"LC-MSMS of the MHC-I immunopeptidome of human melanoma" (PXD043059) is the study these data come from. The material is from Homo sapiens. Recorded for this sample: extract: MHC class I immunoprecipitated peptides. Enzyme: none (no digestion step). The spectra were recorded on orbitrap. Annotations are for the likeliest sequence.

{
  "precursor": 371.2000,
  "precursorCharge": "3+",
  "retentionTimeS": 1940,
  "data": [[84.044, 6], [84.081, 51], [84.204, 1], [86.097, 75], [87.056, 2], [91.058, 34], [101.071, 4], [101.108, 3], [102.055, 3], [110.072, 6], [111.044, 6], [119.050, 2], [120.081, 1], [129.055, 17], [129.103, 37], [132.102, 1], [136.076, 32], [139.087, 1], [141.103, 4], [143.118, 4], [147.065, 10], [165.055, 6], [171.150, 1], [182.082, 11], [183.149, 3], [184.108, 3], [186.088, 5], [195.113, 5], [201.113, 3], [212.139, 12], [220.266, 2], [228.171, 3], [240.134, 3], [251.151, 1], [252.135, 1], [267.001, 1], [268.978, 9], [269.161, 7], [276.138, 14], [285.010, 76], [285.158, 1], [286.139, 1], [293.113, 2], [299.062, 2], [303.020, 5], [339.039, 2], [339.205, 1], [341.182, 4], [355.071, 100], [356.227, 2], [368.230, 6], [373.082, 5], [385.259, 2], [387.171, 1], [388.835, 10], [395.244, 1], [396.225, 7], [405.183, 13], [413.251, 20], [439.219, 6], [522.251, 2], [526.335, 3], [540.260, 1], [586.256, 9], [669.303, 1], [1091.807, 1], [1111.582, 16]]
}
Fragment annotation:
mz,ion
84.044,imm(E-H2O)
84.081,imm(K-NH3)
86.097,imm(L/I)
101.071,imm(Q)
101.108,a1
102.055,imm(E)
136.076,imm(Y)
182.082,y1
228.171,b2
285.158,internal-VQG
293.113,y2-H2O
339.205,b3-NH3
356.227,b3
385.259,a4
387.171,internal-M(ox)KE-H2O
395.244,b4-H2O
396.225,b4-NH3
405.183,internal-M(ox)KE
413.251,b4
439.219,y3
526.335,b5
586.256,y4
1111.582,p
Likeliest peptide: KVQGLM(ox)KEY
Confidence: secure
Molecular formula: C49H82N12O15S | Calculated monoisotopic mass: 1110.5743 Da | Explained intensity: 39% | Bonds covered: 6 of 8 | Measured neutral mass: 1110.578 Da | Stretches of unproven order: K1-V2, K7-E8